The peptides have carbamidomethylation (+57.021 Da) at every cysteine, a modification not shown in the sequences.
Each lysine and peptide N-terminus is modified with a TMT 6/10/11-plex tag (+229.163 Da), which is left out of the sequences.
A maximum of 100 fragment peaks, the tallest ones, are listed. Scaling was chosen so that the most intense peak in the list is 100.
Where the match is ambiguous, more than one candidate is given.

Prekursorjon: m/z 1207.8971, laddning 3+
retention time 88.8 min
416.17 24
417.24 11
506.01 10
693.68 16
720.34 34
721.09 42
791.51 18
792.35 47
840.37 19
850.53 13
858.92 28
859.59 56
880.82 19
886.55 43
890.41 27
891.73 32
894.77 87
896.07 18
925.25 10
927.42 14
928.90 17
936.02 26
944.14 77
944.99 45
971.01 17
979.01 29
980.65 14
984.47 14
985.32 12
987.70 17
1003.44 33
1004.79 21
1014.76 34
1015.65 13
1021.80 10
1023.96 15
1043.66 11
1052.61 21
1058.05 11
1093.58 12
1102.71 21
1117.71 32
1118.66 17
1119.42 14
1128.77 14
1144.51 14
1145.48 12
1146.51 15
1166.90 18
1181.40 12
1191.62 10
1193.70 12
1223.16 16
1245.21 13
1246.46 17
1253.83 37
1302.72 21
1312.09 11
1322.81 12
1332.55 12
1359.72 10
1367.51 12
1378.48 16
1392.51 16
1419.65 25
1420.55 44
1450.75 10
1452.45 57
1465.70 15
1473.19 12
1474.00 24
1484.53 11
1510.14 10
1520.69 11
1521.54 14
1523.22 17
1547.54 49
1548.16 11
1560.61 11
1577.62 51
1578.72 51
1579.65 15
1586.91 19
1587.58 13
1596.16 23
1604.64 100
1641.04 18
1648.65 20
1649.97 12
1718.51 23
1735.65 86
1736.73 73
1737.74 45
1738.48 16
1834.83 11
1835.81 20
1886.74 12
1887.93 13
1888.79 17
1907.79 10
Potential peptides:
- IYVDAVINHMCGNAVSAGTSSTCGSYFNPGSR: very high
Chemical formula: C150[13C]4H238N43[15N]O51S3
Monoisotopic mass: 3620.6649 Da
Mass error: +1.3 ppm
Matched intensity: 35%
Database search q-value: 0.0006
Precursor neutral mass: 3620.669 Da
Order not shown by the fragments: I1-D4, H9-N13, S21-T22, F27-N28, P29-R32
Peak annotations:
ion	m/z
y4	416.17
y7	840.37
y8	927.42
y9	984.47
y10	1144.51
y12	1332.55
y13	1419.65
y14	1520.69
y15	1577.62
y16	1648.65
y17	1735.65
y18	1834.83
b4	720.34
b5	791.51
b6	890.41
b7	1003.44
b8	1117.71
b13(2+)	858.92
b14(2+)	894.77
b15(2+)	944.14
b16(2+)	987.70
b26(2+)	1473.19
y15-NH3	1560.61
y19-NH3	1888.79
b8 iso1	1118.66
y15 iso1	1578.72
y17 iso1	1736.73

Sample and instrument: The sample derives from Homo sapiens. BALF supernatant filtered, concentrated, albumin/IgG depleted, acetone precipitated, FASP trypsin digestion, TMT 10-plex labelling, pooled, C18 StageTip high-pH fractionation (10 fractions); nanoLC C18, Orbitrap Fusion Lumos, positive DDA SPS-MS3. Recorded for this sample: material: bronchoalveolar lavage fluid supernatant; mixed groups: active TB pretreatment and end of treatment in one TMT set; extract: albumin and IgG depleted, C18 StageTip fractionated peptides; fraction: fraction 10. enzyme=trypsin. The spectra come from Orbitrap Fusion Lumos, and fragmentation was by CID. Fragment m/z values are accurate only to about 0.5.